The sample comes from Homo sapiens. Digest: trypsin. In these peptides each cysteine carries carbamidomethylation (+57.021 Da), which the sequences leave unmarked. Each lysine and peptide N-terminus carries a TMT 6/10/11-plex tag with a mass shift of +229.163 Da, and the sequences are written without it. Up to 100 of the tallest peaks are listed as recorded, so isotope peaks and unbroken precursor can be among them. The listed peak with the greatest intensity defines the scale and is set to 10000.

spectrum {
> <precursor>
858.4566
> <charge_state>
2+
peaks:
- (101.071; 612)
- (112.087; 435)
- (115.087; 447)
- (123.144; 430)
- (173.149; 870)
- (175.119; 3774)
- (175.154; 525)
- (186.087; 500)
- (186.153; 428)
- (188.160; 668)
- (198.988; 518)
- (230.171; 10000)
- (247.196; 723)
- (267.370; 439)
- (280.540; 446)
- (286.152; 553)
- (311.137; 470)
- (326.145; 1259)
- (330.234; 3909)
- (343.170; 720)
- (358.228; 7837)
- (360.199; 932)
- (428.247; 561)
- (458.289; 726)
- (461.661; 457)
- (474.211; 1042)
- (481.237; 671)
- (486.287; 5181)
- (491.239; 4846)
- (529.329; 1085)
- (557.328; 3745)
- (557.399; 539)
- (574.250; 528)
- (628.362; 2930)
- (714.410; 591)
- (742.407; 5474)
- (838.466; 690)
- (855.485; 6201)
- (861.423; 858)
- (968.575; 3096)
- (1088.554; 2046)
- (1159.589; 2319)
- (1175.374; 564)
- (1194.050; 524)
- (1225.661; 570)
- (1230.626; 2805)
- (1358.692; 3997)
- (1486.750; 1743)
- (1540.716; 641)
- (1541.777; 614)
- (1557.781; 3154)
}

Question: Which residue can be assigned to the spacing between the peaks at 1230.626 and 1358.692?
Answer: The spacing of 128.066 matches glutamine (Q), whose residue mass is 128.059.

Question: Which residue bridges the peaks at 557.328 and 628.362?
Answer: Measured gap 71.034 versus residue mass 71.037: a match to alanine (A).

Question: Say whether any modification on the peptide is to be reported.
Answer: Modifications to report: none.

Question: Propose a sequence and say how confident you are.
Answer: QQAANLIQEMGQR (99%)

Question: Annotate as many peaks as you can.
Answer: [(101.071, "immonium Q"), (112.087, "immonium R-NH3"), (175.119, "y1+"), (186.087, "int(AN)"), (230.171, "cleaved tag"), (286.152, "y2-NH3+"), (330.234, "a1+"), (343.170, "y3-NH3+"), (358.228, "b1+"), (360.199, "y3+"), (458.289, "a2+"), (474.211, "y4-NH3+"), (486.287, "b2+"), (491.239, "y4+"), (529.329, "a3+"), (557.328, "b3+"), (628.362, "b4+"), (714.410, "a5+"), (742.407, "b5+"), (838.466, "b6-NH3+"), (855.485, "b6+"), (861.423, "y7+"), (968.575, "b7+"), (1088.554, "y9+"), (1159.589, "y10+"), (1225.661, "b9+"), (1230.626, "y11+"), (1358.692, "y12+"), (1541.777, "b12+")]

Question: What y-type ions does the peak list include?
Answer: y1, y3, y4, y7, y9, y10, y11 and y12.

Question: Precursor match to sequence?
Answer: Theory gives m/z 858.4566; the error is then -0.1 ppm.